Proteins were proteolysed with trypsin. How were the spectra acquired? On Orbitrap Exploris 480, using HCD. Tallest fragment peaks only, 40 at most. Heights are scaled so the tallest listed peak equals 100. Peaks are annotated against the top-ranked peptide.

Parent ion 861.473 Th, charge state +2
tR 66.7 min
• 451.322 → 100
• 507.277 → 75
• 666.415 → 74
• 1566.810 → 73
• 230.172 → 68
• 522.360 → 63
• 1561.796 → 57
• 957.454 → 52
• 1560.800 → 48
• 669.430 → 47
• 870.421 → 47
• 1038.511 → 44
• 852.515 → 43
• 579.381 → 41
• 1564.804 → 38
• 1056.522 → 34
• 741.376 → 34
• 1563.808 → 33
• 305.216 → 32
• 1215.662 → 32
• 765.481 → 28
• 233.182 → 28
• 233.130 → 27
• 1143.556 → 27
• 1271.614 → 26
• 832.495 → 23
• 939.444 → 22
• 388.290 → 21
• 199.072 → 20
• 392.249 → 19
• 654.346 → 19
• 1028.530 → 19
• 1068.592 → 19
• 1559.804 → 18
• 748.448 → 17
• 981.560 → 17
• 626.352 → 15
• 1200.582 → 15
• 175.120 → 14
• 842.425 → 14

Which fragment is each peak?
cleaved tag = 305.216, b1 = 392.249, y1 = 451.322, b2 = 507.277, y2 = 522.360, y3 = 579.381, a3 = 626.352, b3 = 654.346, y4 = 666.415, b4 = 741.376, y5 = 765.481, a5 = 842.425, y6 = 852.515, b5 = 870.421, b6-H2O = 939.444, b6 = 957.454, y7 = 981.560, a7 = 1028.530, b7-H2O = 1038.511, b7 = 1056.522, y8 = 1068.592, b8 = 1143.556, b9 = 1200.582, y9 = 1215.662, b10 = 1271.614

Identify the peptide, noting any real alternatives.
(tmtpro)-SDFSESVSGAK(tmtpro), firm, 99%

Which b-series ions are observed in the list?
b1, b2, b3, b4, b5, b6, b7, b8, b9 and b10.

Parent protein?
Roquin-2 (Rc3h2, P0C090), residues 815 to 825.

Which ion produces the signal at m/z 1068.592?
m/z 1068.592 is y8: the last 8 residues (SESVSGAK), charge 1+.

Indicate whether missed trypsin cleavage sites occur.
None were missed.